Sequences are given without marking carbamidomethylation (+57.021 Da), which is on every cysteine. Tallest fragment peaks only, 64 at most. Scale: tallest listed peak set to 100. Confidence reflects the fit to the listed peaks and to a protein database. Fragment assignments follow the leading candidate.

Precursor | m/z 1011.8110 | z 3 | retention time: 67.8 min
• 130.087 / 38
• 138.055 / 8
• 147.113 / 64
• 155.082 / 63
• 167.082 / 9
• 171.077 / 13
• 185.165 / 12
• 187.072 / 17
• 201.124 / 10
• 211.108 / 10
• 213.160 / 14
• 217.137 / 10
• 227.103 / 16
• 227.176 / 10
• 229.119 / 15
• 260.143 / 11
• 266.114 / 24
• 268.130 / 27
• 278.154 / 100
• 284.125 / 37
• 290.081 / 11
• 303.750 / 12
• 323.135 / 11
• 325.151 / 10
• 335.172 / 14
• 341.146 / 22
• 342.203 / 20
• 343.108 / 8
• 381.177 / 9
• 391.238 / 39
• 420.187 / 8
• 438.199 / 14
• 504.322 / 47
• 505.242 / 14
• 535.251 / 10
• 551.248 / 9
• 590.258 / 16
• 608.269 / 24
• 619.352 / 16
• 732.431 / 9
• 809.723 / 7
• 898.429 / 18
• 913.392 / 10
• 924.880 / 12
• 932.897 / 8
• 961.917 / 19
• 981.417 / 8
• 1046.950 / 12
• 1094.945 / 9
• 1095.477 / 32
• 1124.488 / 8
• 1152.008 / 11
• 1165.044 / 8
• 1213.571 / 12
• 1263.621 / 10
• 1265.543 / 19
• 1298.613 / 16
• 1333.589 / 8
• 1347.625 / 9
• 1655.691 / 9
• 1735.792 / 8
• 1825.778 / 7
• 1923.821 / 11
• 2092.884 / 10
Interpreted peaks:
m/z 147.113: y1 +K
m/z 278.154: y2 +M
m/z 391.238: y3 +I
m/z 504.322: y4 +I
m/z 619.352: y5 +D
m/z 732.431: y6 +L
m/z 1263.621: y10
m/z 1735.792: y14
m/z 1165.044: y20(2+)
m/z 1213.571: y21(2+) +P
m/z 155.082: b2 +GP
m/z 284.125: b3 +E
m/z 341.146: b4 +G
m/z 438.199: b5 +P
m/z 551.248: b6 +P[+15.9949]
m/z 608.269: b7 +G
m/z 1298.613: b14
m/z 1094.945: b21(2+)
m/z 1265.543: b24(2+) +ILD
m/z 130.087: y1-NH3
m/z 260.143: y2-H2O
m/z 266.114: b3-H2O
m/z 323.135: b4-H2O
m/z 420.187: b5-H2O
m/z 590.258: b7-H2O
m/z 171.077: P[+15.9949]G internal
m/z 187.072: EG internal
m/z 201.124: LD-CO internal
m/z 211.108: PP[+15.9949] internal
m/z 227.103: PE internal
m/z 227.176: IL internal
m/z 229.119: LD internal
m/z 268.130: GPP[+15.9949] internal
m/z 290.081: EC internal
m/z 325.151: GPP[+15.9949]G internal
m/z 342.203: ILD internal
m/z 381.177: PEGP internal
m/z 535.251: PP[+15.9949]GPP[+15.9949]G internal
Best match: GPEGPP[+15.9949]GPP[+15.9949]GPP[+15.9949]GRPEMDECEILDIIMK (low) or GPEGPP[+15.9949]GPP[+15.9949]GPPGRPEM[+15.9949]DECEILDIIMK (very low) or GPEGPP[+15.9949]GPPGPP[+15.9949]GRPEM[+15.9949]DECEILDIIMK (very low)

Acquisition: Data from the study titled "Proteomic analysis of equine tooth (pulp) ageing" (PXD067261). Taxon: Equus caballus. Experimental condition: material: dental pulp of cheek tooth; extract: guanidine hydrochloride extract. Cleavage enzyme: trypsin. MS used: Q Exactive HF.